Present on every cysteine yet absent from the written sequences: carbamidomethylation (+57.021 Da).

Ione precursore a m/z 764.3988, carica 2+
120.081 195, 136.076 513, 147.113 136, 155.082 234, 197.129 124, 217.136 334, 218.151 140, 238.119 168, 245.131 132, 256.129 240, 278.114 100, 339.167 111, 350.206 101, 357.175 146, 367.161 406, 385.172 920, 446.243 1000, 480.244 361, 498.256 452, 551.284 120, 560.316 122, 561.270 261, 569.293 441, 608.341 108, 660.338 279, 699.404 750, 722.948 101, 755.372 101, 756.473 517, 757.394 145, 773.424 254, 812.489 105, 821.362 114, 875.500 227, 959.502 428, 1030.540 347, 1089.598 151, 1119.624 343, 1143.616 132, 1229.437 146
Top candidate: [Delta:H(2)C(2)]-AGTELAWLVDPMAK
ID confidence: probable
Monoisotopic mass: 1526.7803 Da
Precursor mass error: +1.8 ppm
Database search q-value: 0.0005
Neutral mass: 1526.783 Da
Fragment annotation:
  147.113 y1
  218.151 y2
  446.243 y4
  561.270 y5
  660.338 y6
  773.424 y7
  959.502 y8
  1030.540 y9
  1143.616 y10
  155.082 b2
  256.129 b3
  385.172 b4
  498.256 b5
  569.293 b6
  755.372 b7
  238.119 b3-H2O
  367.161 b4-H2O
  480.244 b5-H2O
  551.284 b6-H2O
  357.175 a4

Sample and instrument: Biological source: Synechocystis sp. PCC 6803 substr. GT-I. Recorded for this sample: strain: PCC 6803 substrain GT-I; material: cells; medium: BG-11; setting: turbidostat photobioreactor, artificial day-night light regime, 7% CO2. Protein cleavage by trypsin. Instrument: Q Exactive HF; fragmentation: HCD.